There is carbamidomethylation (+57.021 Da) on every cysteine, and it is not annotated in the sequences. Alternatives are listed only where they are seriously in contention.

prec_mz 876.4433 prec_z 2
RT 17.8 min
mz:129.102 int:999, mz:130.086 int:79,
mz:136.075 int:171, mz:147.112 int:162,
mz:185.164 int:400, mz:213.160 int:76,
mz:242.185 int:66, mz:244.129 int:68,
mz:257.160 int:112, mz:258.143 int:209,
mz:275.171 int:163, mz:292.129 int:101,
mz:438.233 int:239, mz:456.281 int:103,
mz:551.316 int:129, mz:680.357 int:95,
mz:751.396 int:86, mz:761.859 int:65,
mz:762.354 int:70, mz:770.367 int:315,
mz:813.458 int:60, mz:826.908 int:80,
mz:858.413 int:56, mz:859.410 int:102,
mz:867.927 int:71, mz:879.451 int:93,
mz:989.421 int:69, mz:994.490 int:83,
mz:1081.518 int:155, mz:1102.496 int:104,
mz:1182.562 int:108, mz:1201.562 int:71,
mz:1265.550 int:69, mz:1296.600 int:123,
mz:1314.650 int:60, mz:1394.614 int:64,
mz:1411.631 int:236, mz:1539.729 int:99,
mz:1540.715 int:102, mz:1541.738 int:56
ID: VIKDNTSDQAELYQK (firm, 99%)
Calculated monoisotopic mass: 1750.8737 Da | Precursor mass error: -1.0 ppm | Observed mass: 1750.872 Da | Residues the ladder does not order: none
Peak identities: {"y1": 147.112, "y2": 275.171, "y3": 438.233, "y4": 551.316, "y5": 680.357, "y6": 751.396, "y7": 879.451, "y8": 994.490, "y9": 1081.518, "y10": 1182.562, "y11": 1296.600, "y12": 1411.631, "y13": 1539.729, "y13++": 770.367, "y14++": 826.908, "b2": 213.160, "b4": 456.281, "b11": 1201.562, "b12": 1314.650, "y1-H2O": 129.102, "y1-NH3": 130.086, "y2-H2O": 257.160, "y2-NH3": 258.143, "y12-NH3": 1394.614, "y13-NH3++": 761.859, "a2": 185.164, "precursor-NH3++": 867.927, "IK internal": 242.185, "KD internal": 244.129, "YQ internal": 292.129, "Y immonium": 136.075, "y13-NH3++ M+1": 762.354}

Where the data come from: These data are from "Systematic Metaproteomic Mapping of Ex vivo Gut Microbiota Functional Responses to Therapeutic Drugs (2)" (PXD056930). Sample details: organism: human gut metagenome; material: feces (ex vivo cultured gut microbiota). Digestion enzyme: trypsin. Mass spectrometer: Orbitrap Exploris 480. Fragmentation method: HCD.